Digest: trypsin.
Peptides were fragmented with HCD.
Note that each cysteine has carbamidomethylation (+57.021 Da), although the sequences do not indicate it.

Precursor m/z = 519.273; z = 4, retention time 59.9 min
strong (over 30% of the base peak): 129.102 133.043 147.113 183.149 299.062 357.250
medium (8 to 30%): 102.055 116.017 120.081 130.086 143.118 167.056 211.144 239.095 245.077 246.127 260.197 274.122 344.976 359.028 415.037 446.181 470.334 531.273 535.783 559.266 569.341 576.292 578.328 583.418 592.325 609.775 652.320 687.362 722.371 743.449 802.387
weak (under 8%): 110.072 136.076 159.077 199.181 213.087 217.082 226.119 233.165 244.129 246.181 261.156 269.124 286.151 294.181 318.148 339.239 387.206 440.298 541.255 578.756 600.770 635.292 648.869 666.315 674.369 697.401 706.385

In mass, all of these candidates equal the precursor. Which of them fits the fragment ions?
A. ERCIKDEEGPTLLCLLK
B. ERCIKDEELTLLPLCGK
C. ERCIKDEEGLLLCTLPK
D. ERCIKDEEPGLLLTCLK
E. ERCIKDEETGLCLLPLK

It is E, ERCIKDEETGLCLLPLK. In terms of matched b and y ions, the counts are 7 for A, 6 for B, 7 for C, 7 for D and 13 for E.

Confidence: very high
Peak assignments: 102.055 = a1, 129.102 = y1-H2O, 130.086 = y1-NH3, 133.043 = imm(C(cam)), 147.113 = y1, 260.197 = y2, 269.124 = b2-NH3, 286.151 = b2, 339.239 = y3-H2O, 357.250 = y3, 387.206 = LCL internal, 446.181 = b3, 470.334 = y4, 531.273 = a4, 541.255 = b4-H2O, 559.266 = b4, 583.418 = y5, 600.770 = b10-H2O++, 609.775 = b10++, 666.315 = b11++, 687.362 = b5, 743.449 = y6, 802.387 = b6